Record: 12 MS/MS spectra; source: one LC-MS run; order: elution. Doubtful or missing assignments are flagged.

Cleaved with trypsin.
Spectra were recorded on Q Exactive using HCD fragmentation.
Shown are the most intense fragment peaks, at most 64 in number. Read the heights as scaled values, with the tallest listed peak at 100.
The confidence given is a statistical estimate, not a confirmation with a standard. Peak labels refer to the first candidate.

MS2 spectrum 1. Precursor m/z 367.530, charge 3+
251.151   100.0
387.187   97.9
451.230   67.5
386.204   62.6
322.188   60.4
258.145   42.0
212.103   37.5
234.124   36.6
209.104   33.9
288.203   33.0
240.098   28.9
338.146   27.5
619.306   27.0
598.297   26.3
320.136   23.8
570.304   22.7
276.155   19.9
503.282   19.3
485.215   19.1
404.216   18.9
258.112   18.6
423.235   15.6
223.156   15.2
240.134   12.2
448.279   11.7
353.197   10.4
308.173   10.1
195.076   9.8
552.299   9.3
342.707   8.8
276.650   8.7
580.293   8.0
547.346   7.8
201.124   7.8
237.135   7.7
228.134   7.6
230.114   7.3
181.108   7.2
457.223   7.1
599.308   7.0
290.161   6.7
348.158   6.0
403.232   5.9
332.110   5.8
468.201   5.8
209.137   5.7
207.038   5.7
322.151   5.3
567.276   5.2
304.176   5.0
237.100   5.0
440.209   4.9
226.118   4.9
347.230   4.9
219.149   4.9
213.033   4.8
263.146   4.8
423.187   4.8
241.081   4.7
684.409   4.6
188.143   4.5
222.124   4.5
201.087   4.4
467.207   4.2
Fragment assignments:
ion	m/z
y_2 +Q(deam)K	276.155
y_3 +Q	404.216
y_4 +V	503.282
b_2 +IH	251.151
b_3 +A	322.188
b_4 +E	451.230
b_4²⁺	226.118
b_5 +F	598.297
y_2-H2O	258.145
y_3-H2O	386.204
y_3-NH3	387.187
b_3-H2O	304.176
b_5-H2O	580.293
a_2	223.156
a_4	423.235
a_5	570.304
int(HAE-H2O)	320.136
int(HAE)	338.146
int(AEF)	348.158
int(HAEF)	485.215
Likeliest peptide: IHAEFVQQ(deam)K
Reliability: 95%
Other candidates: nothing close
Mods: deamidation on Q8; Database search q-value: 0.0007; Precursor neutral mass: 1099.568 Da; Residues whose order the peaks leave open: I1-H2, Q8-K9

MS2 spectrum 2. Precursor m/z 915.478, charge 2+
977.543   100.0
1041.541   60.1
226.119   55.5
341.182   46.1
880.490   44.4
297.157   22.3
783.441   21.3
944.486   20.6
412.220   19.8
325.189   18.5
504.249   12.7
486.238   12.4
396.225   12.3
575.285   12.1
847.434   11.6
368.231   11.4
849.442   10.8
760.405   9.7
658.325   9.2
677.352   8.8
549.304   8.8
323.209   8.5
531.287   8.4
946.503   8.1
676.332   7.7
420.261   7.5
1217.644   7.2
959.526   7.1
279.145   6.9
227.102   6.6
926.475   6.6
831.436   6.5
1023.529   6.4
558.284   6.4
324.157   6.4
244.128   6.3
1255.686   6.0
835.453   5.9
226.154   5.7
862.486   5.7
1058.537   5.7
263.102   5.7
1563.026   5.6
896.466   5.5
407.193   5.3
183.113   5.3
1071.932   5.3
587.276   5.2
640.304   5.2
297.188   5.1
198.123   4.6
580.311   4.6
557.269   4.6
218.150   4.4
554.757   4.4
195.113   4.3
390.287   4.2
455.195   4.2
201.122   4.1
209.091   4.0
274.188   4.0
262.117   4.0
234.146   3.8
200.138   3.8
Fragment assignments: none
Likeliest peptide: no peptide assigned
Precursor neutral mass: 1828.941 Da

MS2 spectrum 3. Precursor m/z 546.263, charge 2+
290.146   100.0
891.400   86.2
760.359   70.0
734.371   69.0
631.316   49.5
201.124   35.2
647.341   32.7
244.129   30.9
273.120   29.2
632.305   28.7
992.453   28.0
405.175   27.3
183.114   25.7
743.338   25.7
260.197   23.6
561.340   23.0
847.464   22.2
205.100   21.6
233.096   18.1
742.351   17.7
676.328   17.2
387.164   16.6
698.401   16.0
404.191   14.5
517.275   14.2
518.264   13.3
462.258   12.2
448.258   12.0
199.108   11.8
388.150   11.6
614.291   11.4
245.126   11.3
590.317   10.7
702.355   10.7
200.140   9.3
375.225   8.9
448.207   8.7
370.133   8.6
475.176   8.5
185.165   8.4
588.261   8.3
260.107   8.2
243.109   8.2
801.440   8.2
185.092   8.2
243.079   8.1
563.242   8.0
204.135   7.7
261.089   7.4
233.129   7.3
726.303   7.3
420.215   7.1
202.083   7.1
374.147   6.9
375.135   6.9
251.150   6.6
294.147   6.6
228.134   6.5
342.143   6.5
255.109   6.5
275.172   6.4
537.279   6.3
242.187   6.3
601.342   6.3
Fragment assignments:
ion	m/z
y_2 +N(deam)R	290.146
y_3 +N	404.191
y_4 +L	517.275
y_5 +N	631.316
y_6 +Q(deam)	760.359
y_7 +M	891.400
y_8 +T	992.453
b_2 +VT	201.124
y_2-NH3	273.120
y_3-NH3	387.164
y_5-NH3	614.291
y_6-NH3	743.338
b_2-H2O	183.114
int(NL-CO)	200.140
int(TM-CO)	205.100
int(NL)	228.134
int(TM)	233.096
int(MQ(deam))	261.089
int(MQ(deam)N)	375.135
Likeliest peptide: VTMQ(deam)NLNN(deam)R
Reliability: 65%
Other candidates: VTMQNLN(deam)N(deam)R (prob. 25%); VTMQN(deam)LNN(deam)R (prob. 5%)
Precursor neutral mass: 1090.511 Da

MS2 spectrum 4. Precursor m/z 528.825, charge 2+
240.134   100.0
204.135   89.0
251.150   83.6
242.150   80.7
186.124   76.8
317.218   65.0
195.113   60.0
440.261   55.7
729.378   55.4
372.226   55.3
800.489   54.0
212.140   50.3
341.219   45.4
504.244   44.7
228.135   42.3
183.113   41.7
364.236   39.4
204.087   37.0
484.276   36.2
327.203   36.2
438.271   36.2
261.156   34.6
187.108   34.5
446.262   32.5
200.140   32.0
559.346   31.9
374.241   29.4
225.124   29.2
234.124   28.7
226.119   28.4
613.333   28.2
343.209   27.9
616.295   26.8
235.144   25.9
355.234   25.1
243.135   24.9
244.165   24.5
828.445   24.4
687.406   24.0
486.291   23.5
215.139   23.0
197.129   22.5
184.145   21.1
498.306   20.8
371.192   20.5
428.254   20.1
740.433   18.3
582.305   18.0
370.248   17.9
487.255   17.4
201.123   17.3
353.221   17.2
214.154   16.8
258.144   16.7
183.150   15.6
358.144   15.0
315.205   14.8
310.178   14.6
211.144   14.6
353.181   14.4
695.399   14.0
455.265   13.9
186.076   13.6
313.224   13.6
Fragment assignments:
ion	m/z
y_2 +GK	204.135
y_3 +L	317.218
y_4 +E	446.262
y_5 +I	559.346
y_6 +Q	687.406
y_7 +L	800.489
b_3 +(cam)-AKL	370.248
b_4 +Q	498.306
b_6 +IE	740.433
y_2-H2O	186.124
y_2-NH3	187.108
y_4-H2O	428.254
b_2-NH3	240.134
b_3-NH3	353.221
int(QIE-H2O)	353.181
int(LQI)	355.234
int(QIE)	371.192
int(LQIE)	484.276
Likeliest peptide: (cam)-AKLQIELGK
Reliability: 50%
Other candidates: AK(cam)LQIELGK (prob. 25%)
Precursor neutral mass: 1055.635 Da

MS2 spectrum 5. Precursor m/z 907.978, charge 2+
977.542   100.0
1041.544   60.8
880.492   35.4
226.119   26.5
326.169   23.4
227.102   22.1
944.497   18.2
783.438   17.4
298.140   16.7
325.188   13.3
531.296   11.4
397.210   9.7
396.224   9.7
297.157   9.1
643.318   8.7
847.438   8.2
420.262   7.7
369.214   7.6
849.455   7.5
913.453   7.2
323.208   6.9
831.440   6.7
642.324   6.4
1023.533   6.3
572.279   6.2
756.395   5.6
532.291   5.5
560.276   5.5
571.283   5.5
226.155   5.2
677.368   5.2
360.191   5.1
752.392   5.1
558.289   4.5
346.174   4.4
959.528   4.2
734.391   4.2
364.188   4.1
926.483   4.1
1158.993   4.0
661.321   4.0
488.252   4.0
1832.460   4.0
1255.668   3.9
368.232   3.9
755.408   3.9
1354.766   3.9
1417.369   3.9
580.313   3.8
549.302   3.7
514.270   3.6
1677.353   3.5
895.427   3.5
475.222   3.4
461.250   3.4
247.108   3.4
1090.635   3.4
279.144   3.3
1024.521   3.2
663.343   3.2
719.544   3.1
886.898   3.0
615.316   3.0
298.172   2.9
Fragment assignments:
ion	m/z
y_7	847.438
y_8 +P	944.497
y_9 +P	1041.544
y_11 +TI	1255.668
b_3 +APQ(deam)	298.140
b_4 +V	397.210
b_5 +Y	560.276
b_6 +T	661.321
y_5-CH4SO	558.289
y_7-CH4SO	783.438
y_8-CH4SO	880.492
y_8-H2O	926.483
y_9-CH4SO	977.542
y_9-H2O	1023.533
y_9-NH3	1024.521
y_10-CH4SO	1090.635
b_6-H2O	643.318
b_7-H2O	756.395
a_4	369.214
int(PPK)	323.208
int(VYT)	364.188
int(PPPK)	420.262
int(PPPKE)	549.302
int(PPKEQ)	580.313
int(PPPKEQ)	677.368
Likeliest peptide: APQ(deam)VYTIPPPKEQM(ox)AK
Reliability: 60%
Other candidates: APQVYTIPPPKEQM(ox)AK isolated at M+1 (prob. 15%); APQ(deam)VYTIPPP(ox)KEQMAK (prob. 5%)
Precursor neutral mass: 1813.941 Da

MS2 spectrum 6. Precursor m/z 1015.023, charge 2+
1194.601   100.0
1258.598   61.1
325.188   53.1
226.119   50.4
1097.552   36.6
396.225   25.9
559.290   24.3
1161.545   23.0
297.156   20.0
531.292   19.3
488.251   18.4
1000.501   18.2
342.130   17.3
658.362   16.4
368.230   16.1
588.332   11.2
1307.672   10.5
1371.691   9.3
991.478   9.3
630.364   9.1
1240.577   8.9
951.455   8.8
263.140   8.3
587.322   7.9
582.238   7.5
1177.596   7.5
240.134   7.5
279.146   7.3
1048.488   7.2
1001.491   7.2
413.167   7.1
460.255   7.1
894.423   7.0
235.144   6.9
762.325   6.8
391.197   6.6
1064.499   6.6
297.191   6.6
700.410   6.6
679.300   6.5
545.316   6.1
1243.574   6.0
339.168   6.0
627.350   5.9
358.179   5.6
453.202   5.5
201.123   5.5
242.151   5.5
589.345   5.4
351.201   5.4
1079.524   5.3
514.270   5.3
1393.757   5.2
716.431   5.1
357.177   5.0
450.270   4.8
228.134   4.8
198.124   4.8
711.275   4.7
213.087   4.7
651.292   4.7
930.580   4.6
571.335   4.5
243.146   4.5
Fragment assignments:
ion	m/z
y_8	1064.499
y_9 +P	1161.545
y_10 +P	1258.598
y_11 +L	1371.691
b_3 +APQ	297.156
b_4 +V	396.225
b_5 +Y	559.290
b_6 +V	658.362
y_8-CH4SO	1000.501
y_9-CH4SO	1097.552
y_10-CH4SO	1194.601
y_10-H2O	1240.577
b_3-H2O	279.146
a_4	368.230
a_5	531.292
a_6	630.364
int(PQV)	325.188
int(QVY)	391.197
int(PPEE)	453.202
int(PQVY)	488.251
int(PQVYV)	587.322
int(PPPEEE)	679.300
int(PQVYVL)	700.410
Likeliest peptide: APQVYVLPPPEEEM(ox)TK(cam)K
Reliability: 25%
Other candidates: nothing close
Precursor neutral mass: 2028.031 Da

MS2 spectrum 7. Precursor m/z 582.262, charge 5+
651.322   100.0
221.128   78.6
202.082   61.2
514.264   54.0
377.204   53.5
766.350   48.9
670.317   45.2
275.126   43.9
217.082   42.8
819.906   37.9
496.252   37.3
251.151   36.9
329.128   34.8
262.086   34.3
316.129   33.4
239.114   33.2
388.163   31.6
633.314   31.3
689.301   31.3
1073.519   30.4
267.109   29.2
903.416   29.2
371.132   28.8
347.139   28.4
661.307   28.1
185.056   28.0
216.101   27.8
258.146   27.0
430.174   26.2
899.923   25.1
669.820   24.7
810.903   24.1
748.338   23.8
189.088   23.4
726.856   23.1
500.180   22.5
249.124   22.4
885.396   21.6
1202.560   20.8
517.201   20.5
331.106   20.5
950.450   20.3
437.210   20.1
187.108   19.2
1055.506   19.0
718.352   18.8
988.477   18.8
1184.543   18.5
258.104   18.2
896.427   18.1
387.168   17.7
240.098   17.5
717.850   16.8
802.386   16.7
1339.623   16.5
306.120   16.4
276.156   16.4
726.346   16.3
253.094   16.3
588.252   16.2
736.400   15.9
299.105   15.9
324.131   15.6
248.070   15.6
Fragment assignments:
ion	m/z
y_2 +EK	276.156
y_3 +T	377.204
y_4 +H	514.264
y_5 +H	651.322
y_6 +N(deam)	766.350
y_7 +H	903.416
y_9 +GL	1073.519
y_10 +E	1202.560
y_11 +H	1339.623
y_11²⁺	670.317
y_12²⁺ +L	726.856
y_14²⁺ +SV	819.906
y_15²⁺ +C(cam)	899.923
y_16²⁺ +T	950.450
b_2 +SN	202.082
b_3 +W	388.163
b_4 +E	517.201
y_2-H2O	258.146
y_4-H2O	496.252
y_4-NH3²⁺	249.124
y_5-H2O	633.314
y_6-H2O	748.338
y_7-H2O	885.396
y_9-H2O	1055.506
y_10-H2O	1184.543
y_11-H2O²⁺	661.307
y_12-H2O²⁺	717.850
y_14-H2O²⁺	810.903
b_2-NH3	185.056
b_3-NH3	371.132
b_4-NH3	500.180
int(SV)	187.108
int(N(deam)T-CO)	189.088
int(N(deam)T)	217.082
int(HT)	239.114
int(C(cam)S)	248.070
int(LH)	251.151
int(HN(deam))	253.094
int(TC(cam))	262.086
int(HE)	267.109
int(HH)	275.126
int(HEG-H2O)	306.120
int(WE)	316.129
int(HEG)	324.131
int(C(cam)SV-H2O)	329.128
int(C(cam)SV)	347.139
int(WEA)	387.168
int(NWE)	430.174
y_12-H2O²⁺+i	718.352
Likeliest peptide: SNWEAGN(deam)TFTC(cam)SVLHEGLHN(deam)HHTEK
Reliability: 80%
Other candidates: SNWEAGNTFTC(cam)SVLHEGLHN(deam)HHTEK isolated at M+1 (prob. 10%)
Precursor neutral mass: 2906.274 Da

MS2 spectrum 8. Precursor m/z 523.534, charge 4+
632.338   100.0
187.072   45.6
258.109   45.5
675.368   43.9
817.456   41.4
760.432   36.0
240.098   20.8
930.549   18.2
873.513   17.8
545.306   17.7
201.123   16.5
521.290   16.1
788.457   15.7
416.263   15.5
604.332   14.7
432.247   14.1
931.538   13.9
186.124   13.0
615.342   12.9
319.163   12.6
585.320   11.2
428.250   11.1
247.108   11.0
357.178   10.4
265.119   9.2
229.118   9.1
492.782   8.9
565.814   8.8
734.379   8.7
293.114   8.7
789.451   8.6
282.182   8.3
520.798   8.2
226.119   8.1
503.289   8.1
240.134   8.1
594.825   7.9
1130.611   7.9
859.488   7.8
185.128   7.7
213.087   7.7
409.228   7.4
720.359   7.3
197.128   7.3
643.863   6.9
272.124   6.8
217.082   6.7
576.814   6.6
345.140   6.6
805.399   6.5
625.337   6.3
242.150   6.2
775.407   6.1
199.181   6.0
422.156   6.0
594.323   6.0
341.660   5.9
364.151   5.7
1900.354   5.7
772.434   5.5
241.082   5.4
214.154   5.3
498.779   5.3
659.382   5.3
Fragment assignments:
ion	m/z
y_3 +QIR	416.263
y_4 +E	545.306
y_5 +S	632.338
y_6 +K	760.432
y_7 +L	873.513
y_9 +EQ	1130.611
y_9²⁺	565.814
y_10²⁺ +V	615.342
b_3 +(cam)-LKE	428.250
b_5 +YE	720.359
y_8-NH3²⁺	492.782
b_2-NH3	282.182
int(AAV)	242.150
int(EAA)	272.124
int(SEQ)	345.140
int(VEQ)	357.178
int(YEA)	364.151
int(EYE)	422.156
Likeliest peptide: (cam)-LKEYEAAVEQLKSEQIR
Reliability: 40%
Other candidates: LK(cam)EYEAAVEQLKSEQIR (prob. 30%)
Precursor neutral mass: 2090.107 Da

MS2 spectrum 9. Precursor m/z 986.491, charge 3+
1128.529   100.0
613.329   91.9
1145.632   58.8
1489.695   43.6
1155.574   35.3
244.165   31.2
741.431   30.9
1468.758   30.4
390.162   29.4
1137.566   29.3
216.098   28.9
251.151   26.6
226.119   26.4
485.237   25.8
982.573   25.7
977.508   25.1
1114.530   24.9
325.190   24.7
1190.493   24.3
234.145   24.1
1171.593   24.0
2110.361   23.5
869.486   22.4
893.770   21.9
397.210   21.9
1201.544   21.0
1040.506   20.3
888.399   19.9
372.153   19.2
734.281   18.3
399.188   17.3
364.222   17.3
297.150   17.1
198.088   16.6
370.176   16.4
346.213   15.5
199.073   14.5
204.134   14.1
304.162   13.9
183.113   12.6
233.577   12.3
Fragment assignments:
ion	m/z
y_2 +PK	244.165
y_6	613.329
y_7 +K	741.431
y_8 +Q	869.486
y_9 +L	982.573
y_10 +Y	1145.632
y_12 +HW	1468.758
b_4	390.162
b_14	1489.695
b_4-H2O	372.153
b_5-H2O	485.237
Likeliest peptide: SSQSLVHSN(deam)GNTYLHWYLQKPGQSPK
Reliability: 70%
Other candidates: SSQSLVHSNGN(deam)TYLHWYLQKPGQSPK (prob. 20%)
Precursor neutral mass: 2956.451 Da

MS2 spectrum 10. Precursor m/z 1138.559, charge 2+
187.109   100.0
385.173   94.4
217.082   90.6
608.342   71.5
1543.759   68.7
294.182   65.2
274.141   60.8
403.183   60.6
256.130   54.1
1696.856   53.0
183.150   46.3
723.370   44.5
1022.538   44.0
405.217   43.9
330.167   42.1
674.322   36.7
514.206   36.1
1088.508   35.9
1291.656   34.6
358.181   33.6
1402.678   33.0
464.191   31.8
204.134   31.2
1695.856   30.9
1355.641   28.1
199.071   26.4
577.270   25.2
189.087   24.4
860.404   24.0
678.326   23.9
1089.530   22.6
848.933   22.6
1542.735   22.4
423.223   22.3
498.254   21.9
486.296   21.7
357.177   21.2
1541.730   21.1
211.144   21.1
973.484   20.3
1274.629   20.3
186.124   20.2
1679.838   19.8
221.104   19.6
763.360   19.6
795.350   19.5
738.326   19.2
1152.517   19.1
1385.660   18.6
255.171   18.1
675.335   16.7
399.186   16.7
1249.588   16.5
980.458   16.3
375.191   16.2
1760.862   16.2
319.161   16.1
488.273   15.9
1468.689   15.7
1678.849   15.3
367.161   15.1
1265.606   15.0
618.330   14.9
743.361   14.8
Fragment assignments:
ion	m/z
y_2 +FK	294.182
y_3 +E	423.223
y_5 +GK	608.342
y_6 +N(deam)	723.370
y_8 +WL	1022.538
y_10 +QD	1265.606
y_11 +H	1402.678
b_2 +SV	187.109
b_3 +S	274.141
b_4 +E	403.183
y_3-H2O	405.217
y_11-NH3	1385.660
y_14-CH4SO	1695.856
b_3-H2O	256.130
b_4-H2O	385.173
b_5-H2O	498.254
a_4	375.191
int(SEL)	330.167
int(PIM(ox))	358.181
int(PIM(ox)HQD)	738.326
y_14-CH4SO+i	1696.856
Likeliest peptide: SVSELPIM(ox)HQDWLN(deam)GKEFK isolated at M+1
Reliability: 90%
Other candidates: nothing close
Mods: oxidation on M8 and deamidation on N14; Precursor neutral mass: 2275.103 Da (M+1 peak); Residues whose order the peaks leave open: S1-V2, L5-M8, Q10-D11, W12-L13, G15-K16, F18-K19

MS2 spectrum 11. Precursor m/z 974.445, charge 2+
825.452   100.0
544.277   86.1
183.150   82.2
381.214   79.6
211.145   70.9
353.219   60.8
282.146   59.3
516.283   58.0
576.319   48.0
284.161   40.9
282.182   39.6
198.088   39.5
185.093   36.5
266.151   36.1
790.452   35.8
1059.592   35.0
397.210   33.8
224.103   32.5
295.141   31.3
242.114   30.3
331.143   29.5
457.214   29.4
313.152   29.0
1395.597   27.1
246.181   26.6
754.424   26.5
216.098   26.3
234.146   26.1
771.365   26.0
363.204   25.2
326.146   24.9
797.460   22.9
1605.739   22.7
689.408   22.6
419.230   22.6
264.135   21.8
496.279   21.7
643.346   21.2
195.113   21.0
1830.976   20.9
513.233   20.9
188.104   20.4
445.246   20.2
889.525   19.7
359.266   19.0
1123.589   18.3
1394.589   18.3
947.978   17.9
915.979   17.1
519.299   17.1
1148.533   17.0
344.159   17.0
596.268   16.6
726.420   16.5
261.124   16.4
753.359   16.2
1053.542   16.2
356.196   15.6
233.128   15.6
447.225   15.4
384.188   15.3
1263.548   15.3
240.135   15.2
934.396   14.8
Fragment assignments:
ion	m/z
y_2 +SK	234.146
y_3 +Y	397.210
y_4 +V	496.279
y_5 +F	643.346
y_10	1148.533
y_11 +D	1263.548
y_12 +M	1394.589
b_2 +NT	216.098
b_3 +Q	344.159
b_2-H2O	198.088
b_3-H2O	326.146
a_2	188.104
y_12+i	1395.597
Likeliest peptide: NTQPIMDTD(-h2o)GSYFVYSK
Reliability: 20%
Other candidates: NTQPIMDT(-h2o)DGSYFVYSK (prob. 10%); NTQPIMDTDGS(-h2o)YFVYSK (prob. 5%)
Precursor neutral mass: 1946.875 Da

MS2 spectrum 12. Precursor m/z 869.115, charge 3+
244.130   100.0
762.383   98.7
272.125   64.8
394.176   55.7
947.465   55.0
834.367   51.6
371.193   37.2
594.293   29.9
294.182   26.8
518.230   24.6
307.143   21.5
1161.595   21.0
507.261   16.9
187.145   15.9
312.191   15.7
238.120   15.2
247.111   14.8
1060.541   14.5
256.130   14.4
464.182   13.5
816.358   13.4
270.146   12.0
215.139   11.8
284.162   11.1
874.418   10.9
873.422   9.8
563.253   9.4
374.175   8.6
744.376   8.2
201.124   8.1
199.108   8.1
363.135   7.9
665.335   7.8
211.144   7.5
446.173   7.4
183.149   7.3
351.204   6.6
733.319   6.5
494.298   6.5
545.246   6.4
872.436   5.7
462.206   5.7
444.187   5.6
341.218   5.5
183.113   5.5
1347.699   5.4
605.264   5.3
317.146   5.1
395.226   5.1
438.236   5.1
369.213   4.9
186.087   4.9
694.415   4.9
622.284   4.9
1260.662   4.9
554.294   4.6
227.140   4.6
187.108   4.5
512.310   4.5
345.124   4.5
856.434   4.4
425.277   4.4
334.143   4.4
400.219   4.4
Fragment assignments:
ion	m/z
y_2 +FK	294.182
y_4 +TV	494.298
b_1 +(cam)-Q	186.087
b_4 +GFQ	518.230
b_6 +NT	733.319
b_7 +T	834.367
b_8 +I	947.465
b_7-H2O	816.358
Likeliest peptide: (cam)-QGFQNTTIEQIASQAGVSPPTVFK
Reliability: 30%
Other candidates: nothing close
Precursor neutral mass: 2604.323 Da